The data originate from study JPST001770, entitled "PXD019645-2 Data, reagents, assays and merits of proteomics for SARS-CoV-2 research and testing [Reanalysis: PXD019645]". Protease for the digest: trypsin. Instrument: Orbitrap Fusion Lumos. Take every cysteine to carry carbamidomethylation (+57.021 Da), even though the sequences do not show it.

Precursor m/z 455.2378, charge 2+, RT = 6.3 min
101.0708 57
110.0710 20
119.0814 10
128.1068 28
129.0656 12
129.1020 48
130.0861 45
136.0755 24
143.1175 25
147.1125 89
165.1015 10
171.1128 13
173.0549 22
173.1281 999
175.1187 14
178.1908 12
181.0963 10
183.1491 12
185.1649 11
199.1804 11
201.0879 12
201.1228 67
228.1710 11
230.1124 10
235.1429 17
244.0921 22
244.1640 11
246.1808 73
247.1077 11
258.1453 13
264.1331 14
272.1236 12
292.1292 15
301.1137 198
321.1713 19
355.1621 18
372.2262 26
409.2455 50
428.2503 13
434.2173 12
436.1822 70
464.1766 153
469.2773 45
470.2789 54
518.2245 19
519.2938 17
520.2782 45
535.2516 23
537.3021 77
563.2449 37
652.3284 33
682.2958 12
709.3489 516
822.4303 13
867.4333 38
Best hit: SLGDQYVK
Match probability: 99%
Formula: C40H64N10O14
Monoisotopic mass: 908.4603 Da
Explained intensity: 82%
Neutral mass: 908.461 Da
Order not fixed by the main ion series: none
Interpreted peaks:
| m/z | ion |
|---|---|
| 147.1125 | y1+ |
| 246.1808 | y2+ |
| 409.2455 | y3+ |
| 537.3021 | y4+ |
| 652.3284 | y5+ |
| 709.3489 | y6+ |
| 822.4303 | y7+ |
| 201.1228 | b2+ |
| 258.1453 | b3+ |
| 129.1020 | y1-H2O+ |
| 130.0861 | y1-NH3+ |
| 228.1710 | y2-H2O+ |
| 519.2938 | y4-H2O+ |
| 520.2782 | y4-NH3+ |
| 355.1621 | b4-H2O+ |
| 173.1281 | a2+ |
| 143.1175 | LG-CO internal |
| 171.1128 | LG internal |
| 173.0549 | GD internal |
| 244.0921 | DQ internal |
| 264.1331 | QY-CO internal |
| 292.1292 | QY internal |
| 301.1137 | GDQ internal |
| 464.1766 | GDQY internal |
| 101.0708 | immonium Q |
| 136.0755 | immonium Y |